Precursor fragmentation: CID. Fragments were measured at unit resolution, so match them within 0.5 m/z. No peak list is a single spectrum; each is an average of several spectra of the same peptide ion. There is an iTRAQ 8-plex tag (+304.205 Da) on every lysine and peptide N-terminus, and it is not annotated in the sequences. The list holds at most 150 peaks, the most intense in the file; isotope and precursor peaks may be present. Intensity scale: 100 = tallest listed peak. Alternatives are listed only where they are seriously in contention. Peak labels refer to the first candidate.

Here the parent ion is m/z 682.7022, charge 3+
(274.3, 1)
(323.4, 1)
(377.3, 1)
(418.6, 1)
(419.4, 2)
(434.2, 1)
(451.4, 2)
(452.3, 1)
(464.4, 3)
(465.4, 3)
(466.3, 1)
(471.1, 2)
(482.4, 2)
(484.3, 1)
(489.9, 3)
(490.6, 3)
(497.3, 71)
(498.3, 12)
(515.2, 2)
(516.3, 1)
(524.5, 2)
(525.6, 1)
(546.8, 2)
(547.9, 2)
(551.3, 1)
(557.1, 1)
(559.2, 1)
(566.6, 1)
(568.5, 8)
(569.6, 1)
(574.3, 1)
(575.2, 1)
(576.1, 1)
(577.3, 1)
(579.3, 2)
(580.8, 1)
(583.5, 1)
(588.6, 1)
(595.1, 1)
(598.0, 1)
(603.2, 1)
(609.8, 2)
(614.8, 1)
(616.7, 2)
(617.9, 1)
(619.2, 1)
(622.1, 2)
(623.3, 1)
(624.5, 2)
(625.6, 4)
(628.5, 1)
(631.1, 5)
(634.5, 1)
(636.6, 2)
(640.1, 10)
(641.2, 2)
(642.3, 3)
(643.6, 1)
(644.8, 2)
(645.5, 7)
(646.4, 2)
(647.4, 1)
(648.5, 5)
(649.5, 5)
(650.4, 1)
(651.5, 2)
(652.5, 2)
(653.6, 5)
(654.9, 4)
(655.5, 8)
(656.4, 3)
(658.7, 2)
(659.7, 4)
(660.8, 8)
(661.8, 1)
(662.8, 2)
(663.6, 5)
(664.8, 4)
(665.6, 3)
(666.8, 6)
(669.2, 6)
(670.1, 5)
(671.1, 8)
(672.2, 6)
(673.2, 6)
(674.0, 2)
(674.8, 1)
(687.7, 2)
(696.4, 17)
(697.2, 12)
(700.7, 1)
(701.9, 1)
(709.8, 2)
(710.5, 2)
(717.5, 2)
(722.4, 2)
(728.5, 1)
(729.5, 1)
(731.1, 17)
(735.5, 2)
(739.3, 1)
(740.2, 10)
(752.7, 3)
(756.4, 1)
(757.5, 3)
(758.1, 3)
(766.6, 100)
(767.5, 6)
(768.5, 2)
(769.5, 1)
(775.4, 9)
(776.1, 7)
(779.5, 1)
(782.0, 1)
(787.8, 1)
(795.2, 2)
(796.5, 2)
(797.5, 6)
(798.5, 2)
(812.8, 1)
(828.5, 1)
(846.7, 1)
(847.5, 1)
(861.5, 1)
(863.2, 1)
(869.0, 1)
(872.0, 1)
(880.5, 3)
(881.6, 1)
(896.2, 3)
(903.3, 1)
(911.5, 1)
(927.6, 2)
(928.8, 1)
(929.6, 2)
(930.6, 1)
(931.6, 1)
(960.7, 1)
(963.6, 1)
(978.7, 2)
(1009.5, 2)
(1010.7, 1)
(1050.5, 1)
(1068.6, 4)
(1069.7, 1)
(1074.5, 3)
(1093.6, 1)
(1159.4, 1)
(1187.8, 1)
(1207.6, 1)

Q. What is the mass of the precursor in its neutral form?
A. Multiplying (m/z − 1.00728) by 3 gives a neutral mass of 2045.085 Da.

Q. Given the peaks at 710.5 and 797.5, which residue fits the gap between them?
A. Difference 87.0, in line with serine (S) (residue mass 87.0).

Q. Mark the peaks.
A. 766.6: b_13-H2O²⁺; 497.3: y_4; 731.1: b_12-H2O²⁺; 696.4: b_11²⁺; 498.3: y_4 iso1; 740.2: b_12²⁺; 640.1: b_10²⁺; 775.4: b_13²⁺; 568.5: y_5; 655.5: y_6; 797.5: b_5; 669.2: y_13²⁺; 653.6: b_3; 1068.6: b_8; 656.4: y_6 iso1; 489.9: y_9²⁺; 710.5: b_4; 798.5: b_5 iso1; 569.6: y_5 iso1; 1069.7: b_8 iso1

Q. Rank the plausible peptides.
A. NAYGSPSSPLLSAPPQR (99%)

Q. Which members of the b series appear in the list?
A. b3, b4, b5, b8, b10, b11, b12 and b13.

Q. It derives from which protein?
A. Thylakoid lumenal protein TL20.3, chloroplastic (TL20.3, Q8H1Q1), residues 246 to 262.